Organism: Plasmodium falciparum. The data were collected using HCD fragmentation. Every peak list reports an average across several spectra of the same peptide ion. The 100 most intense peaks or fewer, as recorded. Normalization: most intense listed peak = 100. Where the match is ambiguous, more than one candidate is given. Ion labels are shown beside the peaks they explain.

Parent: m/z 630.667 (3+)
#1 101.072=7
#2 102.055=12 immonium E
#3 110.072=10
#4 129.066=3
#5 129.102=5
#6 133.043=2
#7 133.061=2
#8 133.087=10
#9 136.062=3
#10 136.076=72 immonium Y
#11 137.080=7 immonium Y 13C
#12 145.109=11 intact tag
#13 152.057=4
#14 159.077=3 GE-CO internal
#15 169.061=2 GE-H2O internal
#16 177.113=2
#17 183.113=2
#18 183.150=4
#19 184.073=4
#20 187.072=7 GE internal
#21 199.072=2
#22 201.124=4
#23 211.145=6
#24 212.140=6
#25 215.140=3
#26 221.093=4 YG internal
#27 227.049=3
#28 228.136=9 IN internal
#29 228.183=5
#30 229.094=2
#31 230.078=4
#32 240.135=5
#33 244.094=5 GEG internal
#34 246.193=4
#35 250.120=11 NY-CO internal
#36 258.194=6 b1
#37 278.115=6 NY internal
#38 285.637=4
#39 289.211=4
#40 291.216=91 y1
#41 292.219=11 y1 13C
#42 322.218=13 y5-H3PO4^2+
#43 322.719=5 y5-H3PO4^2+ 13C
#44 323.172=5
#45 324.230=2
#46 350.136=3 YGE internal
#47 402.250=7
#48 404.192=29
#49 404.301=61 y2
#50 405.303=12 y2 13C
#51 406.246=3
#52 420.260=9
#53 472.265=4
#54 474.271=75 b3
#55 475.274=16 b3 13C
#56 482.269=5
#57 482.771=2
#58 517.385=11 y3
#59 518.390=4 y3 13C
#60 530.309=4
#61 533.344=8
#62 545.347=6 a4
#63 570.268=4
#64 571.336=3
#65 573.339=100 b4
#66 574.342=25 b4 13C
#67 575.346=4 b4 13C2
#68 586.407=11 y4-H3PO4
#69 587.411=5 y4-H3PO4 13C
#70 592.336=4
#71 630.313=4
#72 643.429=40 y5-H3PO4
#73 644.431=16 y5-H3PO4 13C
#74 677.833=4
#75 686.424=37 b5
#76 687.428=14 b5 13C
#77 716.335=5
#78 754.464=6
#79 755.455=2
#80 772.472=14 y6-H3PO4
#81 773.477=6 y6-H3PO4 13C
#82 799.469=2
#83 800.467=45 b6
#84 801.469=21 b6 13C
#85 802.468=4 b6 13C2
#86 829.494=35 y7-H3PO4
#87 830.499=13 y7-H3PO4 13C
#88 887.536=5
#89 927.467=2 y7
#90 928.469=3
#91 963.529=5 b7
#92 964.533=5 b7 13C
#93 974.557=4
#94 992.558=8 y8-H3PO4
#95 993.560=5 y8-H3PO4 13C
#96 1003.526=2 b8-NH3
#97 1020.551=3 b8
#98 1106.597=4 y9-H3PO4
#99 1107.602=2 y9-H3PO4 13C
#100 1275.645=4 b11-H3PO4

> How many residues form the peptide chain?
It has 14 residues.

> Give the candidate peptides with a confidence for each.
[iTRAQ4plex]-LTDVINYGEGS[Phospho]LLK[iTRAQ4plex]
Certainty: confident, 99%